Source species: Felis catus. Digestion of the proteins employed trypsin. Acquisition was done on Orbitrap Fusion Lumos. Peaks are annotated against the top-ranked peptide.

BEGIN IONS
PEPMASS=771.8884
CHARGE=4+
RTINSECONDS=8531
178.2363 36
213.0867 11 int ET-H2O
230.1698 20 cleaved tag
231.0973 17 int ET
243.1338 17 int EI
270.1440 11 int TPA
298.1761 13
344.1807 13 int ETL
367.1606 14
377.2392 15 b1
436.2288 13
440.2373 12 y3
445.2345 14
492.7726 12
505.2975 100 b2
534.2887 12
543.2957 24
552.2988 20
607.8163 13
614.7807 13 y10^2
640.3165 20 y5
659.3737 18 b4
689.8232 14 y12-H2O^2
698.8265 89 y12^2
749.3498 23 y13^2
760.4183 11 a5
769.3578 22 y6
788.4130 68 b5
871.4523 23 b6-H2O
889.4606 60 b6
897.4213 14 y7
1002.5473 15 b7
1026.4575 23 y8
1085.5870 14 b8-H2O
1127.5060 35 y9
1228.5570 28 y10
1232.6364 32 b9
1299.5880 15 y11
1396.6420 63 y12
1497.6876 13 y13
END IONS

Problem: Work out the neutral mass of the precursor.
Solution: Taking the proton mass 1.00728 off the m/z and then multiplying by 4 gives 3083.524 Da.

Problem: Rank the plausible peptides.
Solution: [TMT6plex]-FQPGETLTEILETPATTEQEAEHQR
Match probability: 0.99

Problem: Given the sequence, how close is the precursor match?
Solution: The calculated m/z is 771.8885, so the error is -0.2 ppm.